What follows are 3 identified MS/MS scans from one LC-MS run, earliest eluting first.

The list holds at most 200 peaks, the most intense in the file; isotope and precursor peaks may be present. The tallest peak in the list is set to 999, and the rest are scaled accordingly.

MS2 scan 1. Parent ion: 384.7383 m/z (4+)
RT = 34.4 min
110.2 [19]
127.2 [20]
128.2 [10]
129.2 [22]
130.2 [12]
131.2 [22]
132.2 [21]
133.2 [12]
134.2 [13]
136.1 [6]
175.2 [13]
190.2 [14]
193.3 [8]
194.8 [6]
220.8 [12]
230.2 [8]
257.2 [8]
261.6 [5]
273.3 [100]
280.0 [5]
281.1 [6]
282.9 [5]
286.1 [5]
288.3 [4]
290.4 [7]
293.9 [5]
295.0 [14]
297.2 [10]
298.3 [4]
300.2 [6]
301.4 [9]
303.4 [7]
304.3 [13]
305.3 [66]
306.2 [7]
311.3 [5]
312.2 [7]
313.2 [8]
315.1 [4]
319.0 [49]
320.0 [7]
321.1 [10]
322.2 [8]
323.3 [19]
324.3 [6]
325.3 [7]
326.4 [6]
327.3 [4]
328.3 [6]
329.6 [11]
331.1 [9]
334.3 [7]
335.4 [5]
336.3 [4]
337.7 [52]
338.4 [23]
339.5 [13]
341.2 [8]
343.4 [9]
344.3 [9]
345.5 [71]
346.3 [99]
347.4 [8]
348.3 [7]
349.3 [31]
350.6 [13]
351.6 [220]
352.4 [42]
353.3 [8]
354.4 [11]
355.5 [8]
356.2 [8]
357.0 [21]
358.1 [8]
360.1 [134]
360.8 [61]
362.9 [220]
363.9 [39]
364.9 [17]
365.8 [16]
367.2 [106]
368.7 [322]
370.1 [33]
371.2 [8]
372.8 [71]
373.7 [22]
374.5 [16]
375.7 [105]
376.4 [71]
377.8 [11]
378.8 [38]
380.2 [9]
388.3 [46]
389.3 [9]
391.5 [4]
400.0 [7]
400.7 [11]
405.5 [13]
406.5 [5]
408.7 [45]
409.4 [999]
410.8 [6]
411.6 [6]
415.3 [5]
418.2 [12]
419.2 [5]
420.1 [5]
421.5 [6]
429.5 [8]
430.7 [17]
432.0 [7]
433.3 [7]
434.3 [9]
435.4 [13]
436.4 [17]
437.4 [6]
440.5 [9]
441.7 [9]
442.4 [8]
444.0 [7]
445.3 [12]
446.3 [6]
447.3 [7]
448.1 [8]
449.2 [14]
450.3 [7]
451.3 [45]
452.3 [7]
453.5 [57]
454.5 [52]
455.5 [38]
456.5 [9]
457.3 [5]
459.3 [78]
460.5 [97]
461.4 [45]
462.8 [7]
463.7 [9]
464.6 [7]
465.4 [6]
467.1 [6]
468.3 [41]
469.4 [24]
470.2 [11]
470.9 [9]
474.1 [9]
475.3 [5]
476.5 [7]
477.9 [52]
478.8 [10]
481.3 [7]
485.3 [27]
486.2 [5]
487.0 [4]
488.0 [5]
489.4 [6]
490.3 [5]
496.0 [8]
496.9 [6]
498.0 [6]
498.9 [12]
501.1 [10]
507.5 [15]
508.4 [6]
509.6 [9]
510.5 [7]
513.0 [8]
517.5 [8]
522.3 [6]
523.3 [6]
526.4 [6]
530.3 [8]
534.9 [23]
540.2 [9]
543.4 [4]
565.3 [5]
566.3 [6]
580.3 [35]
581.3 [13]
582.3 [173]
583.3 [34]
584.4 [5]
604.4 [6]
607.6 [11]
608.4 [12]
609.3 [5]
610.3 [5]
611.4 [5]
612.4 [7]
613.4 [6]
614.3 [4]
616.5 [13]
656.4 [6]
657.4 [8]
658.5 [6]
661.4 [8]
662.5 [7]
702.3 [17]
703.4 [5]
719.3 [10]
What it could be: {"[+304.2071]-YNHPLRK[+304.2071]": "firm"}
Matched intensity: 35%; Neutral mass: 1534.924 Da
Annotated peaks:
451.3: y1
409.4: y4 2+
273.3: y4 3+
477.9: y5 2+
468.3: b1
582.3: b2
360.1: b3 2+
408.7: b4 2+
362.9: b6 3+
452.3: y1 isotope
583.3: b2 isotope

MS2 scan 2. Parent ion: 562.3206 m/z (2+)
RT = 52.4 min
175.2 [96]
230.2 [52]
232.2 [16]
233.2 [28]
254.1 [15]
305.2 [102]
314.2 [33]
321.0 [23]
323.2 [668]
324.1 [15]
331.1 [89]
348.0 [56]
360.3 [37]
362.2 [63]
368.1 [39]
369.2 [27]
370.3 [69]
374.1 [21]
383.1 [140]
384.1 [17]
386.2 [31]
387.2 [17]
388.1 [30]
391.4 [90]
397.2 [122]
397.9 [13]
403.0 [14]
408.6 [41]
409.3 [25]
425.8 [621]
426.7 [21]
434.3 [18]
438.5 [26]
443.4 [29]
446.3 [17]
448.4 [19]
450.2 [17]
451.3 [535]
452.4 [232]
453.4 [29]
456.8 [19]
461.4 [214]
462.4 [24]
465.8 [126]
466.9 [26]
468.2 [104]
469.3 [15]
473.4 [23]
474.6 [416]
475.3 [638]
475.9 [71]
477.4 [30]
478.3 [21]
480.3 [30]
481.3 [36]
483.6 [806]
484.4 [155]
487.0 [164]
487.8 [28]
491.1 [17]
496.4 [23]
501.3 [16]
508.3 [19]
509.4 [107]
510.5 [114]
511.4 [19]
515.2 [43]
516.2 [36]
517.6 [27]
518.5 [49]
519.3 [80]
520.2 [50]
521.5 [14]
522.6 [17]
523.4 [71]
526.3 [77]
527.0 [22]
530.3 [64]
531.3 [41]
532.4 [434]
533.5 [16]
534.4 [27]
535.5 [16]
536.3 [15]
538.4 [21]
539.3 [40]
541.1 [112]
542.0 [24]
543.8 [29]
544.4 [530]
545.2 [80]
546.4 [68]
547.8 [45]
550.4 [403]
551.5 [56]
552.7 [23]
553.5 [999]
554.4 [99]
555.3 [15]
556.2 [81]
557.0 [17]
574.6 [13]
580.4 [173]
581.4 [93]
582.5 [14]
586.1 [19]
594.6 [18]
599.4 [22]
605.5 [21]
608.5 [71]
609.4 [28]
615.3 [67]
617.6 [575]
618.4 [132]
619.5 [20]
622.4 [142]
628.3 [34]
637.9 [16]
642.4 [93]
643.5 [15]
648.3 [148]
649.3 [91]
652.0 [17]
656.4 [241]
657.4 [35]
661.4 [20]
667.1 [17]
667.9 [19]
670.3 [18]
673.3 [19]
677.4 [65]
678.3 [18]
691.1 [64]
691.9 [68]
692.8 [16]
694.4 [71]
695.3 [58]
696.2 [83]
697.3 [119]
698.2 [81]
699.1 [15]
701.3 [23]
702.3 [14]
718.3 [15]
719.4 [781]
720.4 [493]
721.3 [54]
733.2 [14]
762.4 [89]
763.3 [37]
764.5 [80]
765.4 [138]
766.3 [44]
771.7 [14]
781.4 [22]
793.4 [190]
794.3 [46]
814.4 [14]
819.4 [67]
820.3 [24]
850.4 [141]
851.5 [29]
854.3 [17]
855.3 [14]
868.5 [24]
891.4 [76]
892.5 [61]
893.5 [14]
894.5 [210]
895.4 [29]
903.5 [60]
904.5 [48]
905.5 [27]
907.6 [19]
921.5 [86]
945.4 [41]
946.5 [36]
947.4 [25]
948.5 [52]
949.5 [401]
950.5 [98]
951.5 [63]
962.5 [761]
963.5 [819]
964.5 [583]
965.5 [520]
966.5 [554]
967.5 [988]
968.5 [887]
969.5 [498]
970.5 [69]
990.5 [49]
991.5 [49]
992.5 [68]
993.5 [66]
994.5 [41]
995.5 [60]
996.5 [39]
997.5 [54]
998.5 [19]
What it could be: {"[+304.2071]-GFFHGVR": "good"}
Matched intensity: 18%; Neutral mass: 1122.627 Da
Annotated peaks:
175.2: y1
331.1: y3
468.2: y4
615.3: y5
762.4: y6
362.2: b1
509.4: b2
656.4: b3
793.4: b4
850.4: b5
425.8: b5 2+
949.5: b6
475.3: b6 2+
481.3: a2
553.5: parent-H2O 2+
469.3: y4 isotope
657.4: b3 isotope
763.3: y6 isotope
794.3: b4 isotope
851.5: b5 isotope
950.5: b6 isotope

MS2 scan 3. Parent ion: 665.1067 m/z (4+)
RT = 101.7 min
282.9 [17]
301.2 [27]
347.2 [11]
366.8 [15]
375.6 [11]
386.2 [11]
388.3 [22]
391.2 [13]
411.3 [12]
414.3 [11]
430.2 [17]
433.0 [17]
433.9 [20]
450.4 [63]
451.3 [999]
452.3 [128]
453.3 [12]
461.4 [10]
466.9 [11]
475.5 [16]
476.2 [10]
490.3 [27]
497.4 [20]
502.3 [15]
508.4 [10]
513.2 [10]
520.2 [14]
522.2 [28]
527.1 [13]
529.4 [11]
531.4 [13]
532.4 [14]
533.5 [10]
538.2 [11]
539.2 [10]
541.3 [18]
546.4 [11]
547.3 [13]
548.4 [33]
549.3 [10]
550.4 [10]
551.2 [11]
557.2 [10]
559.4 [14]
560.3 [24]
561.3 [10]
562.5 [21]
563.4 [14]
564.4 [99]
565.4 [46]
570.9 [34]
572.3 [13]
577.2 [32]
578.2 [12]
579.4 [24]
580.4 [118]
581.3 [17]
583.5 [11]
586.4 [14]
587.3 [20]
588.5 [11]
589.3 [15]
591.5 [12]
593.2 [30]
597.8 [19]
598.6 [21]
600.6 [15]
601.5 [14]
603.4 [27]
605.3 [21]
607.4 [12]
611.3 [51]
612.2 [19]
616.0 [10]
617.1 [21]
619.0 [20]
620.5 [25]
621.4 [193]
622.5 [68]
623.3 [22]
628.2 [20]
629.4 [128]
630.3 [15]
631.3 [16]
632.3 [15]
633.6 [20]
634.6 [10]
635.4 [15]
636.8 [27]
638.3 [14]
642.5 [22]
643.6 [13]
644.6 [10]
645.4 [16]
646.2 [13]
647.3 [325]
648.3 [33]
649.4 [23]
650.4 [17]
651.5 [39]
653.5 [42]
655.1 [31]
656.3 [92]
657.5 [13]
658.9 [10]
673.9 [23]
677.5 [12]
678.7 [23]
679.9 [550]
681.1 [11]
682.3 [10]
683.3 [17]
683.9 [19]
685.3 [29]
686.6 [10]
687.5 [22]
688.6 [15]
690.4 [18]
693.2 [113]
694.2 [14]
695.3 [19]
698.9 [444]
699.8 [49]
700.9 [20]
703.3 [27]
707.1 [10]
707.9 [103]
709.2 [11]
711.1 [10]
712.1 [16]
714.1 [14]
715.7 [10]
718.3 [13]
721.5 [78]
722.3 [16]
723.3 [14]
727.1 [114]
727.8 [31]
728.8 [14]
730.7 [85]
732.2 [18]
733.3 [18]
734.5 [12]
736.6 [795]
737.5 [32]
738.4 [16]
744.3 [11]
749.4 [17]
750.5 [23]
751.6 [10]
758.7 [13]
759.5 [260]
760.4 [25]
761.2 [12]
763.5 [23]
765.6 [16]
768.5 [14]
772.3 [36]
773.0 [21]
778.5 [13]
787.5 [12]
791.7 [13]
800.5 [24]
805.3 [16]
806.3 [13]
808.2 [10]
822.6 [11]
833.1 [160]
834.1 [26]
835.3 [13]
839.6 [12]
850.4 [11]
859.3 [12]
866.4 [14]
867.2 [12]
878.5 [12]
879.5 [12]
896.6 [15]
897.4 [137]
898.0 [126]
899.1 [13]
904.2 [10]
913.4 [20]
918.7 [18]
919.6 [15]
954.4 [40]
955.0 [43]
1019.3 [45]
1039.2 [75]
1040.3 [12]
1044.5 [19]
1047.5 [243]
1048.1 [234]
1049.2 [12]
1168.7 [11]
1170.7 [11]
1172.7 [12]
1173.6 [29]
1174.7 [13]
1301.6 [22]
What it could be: {"[+304.2071]-ANAAAYLQHLC[+57.0215]FENEGIK[+304.2071]": "firm"}
Matched intensity: 28%; Neutral mass: 2656.398 Da
Annotated peaks:
451.3: y1
564.4: y2
621.4: y3
750.5: y4
490.3: b2
703.3: b5
759.5: b11 2+
833.1: b12 2+
897.4: b13 2+
954.4: b14 2+
1047.5: b16 2+
603.4: y3-H2O
452.3: y1 isotope
565.4: y2 isotope
622.5: y3 isotope
751.6: y4 isotope

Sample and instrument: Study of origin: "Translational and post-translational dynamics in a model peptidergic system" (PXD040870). The sample originates from Rattus norvegicus. Sample details: strain: Sprague Dawley; material: supraoptic nucleus (neuronal cell bodies); group: treatments mixed within TMT plex: control and 48 h water deprivation; fraction: 13. Protease used: trypsin. The instrument was Orbitrap Fusion Lumos, and the fragmentation method was CID. Low-resolution MS/MS; allow 0.5 m/z on fragment masses.